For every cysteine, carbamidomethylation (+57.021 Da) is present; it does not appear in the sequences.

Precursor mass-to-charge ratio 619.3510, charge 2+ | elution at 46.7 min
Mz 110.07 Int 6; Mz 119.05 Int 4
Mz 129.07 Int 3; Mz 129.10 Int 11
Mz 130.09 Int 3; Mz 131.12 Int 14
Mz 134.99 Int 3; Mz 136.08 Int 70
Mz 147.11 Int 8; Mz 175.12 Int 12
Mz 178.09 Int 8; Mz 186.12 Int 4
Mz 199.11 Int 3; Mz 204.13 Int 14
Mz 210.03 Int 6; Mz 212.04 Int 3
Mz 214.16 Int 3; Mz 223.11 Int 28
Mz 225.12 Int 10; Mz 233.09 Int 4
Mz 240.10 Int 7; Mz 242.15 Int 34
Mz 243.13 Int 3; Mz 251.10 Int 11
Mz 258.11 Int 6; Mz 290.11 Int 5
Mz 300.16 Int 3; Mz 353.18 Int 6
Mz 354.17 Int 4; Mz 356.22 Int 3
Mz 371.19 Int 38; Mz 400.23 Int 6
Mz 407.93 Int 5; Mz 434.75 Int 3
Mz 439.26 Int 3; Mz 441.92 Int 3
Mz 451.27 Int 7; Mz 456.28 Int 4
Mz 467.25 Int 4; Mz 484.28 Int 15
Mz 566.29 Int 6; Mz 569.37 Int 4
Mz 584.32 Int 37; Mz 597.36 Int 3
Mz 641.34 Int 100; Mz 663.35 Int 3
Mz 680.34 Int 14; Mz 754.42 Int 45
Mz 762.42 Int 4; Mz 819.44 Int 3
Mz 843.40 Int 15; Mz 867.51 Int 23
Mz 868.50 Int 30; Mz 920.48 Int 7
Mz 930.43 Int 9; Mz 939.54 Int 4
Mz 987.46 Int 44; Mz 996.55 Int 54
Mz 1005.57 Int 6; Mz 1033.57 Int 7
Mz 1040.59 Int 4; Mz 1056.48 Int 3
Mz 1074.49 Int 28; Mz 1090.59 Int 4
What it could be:
- LQELLGPSPQR (near certain, 99%)
Elemental formula: C54H92N16O17 | Monoisotopic mass: 1236.6826 Da | Mass error: +3.9 ppm | Bond coverage: 7 of 10 | Source protein: Zinc finger protein 263 (ZNF263, O14978) | Taxon: Homo sapiens
Fragment annotation:
641.34	y6
996.55	y9
754.42	y7
371.19	b3
584.32	y5
242.15	b2
867.51	y8
484.28	b4
175.12	y1
225.12	b2-NH3
240.10	int. QE-H2O
258.11	int. QE
400.23	y3
353.18	b3-H2O
354.17	b3-NH3
467.25	b4-NH3
456.28	a4
569.37	a5
597.36	b5
243.13	int. EL
356.22	int. ELL
214.16	a2

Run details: The sample comes from Homo sapiens. Experimental condition: strain: U2OS; material: cells; method: Q Exactive HF. Proteins were subjected to digestion with trypsin. The technique used to fragment the peptides was HCD.